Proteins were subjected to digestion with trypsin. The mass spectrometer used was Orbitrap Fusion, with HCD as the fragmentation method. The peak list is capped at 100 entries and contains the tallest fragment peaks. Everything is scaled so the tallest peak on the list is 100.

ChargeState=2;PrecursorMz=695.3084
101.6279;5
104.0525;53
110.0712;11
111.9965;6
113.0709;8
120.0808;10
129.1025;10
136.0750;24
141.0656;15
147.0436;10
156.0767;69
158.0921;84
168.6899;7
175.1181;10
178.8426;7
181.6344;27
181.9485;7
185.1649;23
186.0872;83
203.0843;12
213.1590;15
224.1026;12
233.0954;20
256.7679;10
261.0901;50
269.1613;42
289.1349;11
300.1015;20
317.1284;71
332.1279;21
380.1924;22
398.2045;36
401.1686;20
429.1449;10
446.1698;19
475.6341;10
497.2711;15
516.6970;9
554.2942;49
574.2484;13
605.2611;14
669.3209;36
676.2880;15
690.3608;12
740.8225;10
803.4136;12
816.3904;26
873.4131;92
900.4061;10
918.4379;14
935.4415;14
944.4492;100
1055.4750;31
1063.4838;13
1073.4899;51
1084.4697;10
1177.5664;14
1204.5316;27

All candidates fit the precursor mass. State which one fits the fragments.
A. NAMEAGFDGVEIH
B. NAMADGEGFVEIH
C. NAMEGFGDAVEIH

Choice A, NAMEAGFDGVEIH. A count of matched b and y ions gives 14 for A, 8 for B and 10 for C.

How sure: 0.99
Labelled peaks:
104.05  immonium M
110.07  immonium H
120.08  immonium F
156.08  y1
158.09  a2
186.09  b2
203.08  AM internal
233.10  ME-28 internal
261.09  ME internal
269.16  y2
289.13  a3
300.10  b3-17
317.13  b3
332.13  AME internal
380.19  y3-18
398.20  y3
401.17  DGVE internal
429.14  b4-17
446.17  b4
497.27  y4
554.29  y5
669.32  y6
816.39  y7
873.41  y8
944.45  y9
1055.48  y10-18
1073.49  y10
1204.53  y11